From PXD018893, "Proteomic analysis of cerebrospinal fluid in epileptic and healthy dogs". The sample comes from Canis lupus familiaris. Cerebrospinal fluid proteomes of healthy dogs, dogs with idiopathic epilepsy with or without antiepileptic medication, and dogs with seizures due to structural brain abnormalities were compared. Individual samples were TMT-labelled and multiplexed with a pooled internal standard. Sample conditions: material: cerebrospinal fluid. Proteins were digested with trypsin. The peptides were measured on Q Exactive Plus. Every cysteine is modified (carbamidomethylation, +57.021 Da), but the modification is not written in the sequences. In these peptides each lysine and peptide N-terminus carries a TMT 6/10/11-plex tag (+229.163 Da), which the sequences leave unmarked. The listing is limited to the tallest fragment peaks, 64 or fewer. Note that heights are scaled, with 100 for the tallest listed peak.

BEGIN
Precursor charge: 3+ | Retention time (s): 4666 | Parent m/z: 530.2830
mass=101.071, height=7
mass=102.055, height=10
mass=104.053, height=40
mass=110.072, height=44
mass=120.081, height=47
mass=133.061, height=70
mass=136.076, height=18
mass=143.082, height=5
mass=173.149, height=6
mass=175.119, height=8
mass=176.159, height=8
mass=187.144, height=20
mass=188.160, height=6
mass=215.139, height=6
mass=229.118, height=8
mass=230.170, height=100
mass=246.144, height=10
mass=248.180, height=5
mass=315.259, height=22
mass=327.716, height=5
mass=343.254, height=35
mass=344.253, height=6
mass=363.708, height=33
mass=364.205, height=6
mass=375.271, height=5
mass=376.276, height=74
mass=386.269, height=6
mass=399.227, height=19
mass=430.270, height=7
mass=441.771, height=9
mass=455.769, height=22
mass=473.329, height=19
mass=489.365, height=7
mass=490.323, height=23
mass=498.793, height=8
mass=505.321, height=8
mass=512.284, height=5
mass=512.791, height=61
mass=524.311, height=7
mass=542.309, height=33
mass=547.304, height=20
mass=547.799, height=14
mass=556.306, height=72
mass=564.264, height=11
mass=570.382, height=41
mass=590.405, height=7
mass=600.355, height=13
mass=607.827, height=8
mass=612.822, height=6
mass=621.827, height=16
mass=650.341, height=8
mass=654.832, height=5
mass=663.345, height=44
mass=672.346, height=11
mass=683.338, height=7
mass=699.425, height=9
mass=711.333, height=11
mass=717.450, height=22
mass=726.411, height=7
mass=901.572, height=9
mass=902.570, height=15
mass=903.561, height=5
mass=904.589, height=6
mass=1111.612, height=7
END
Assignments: 133.061: y1, 246.144: y2, 386.269: b1, 726.411: b4, 363.708: b4++, 399.227: b5++, 455.769: b6++, 512.791: b7++, 1111.612: b8, 556.306: b8++, 621.827: b9++, 672.346: b10++, 229.118: y2-NH3, 547.304: b8-H2O++, 612.822: b9-H2O++, 663.345: b10-H2O++, 101.071: Q immonium, 104.053: M immonium, 230.170: tag ion
ID: RPQDALNSMTLN [near certain, 99%]
Precursor mass error: +1.9 ppm
Matched intensity: 46%
Bonds covered: 9 of 11
Protein: Complement C3 (C3, A0A8C0NYP3)
Protein positions: 1426-1437
Organism: Canis lupus
Neutral mass: 1587.827 Da
Cleavage: one end was not made by the enzyme
Order not fixed by the main ion series: P2-D4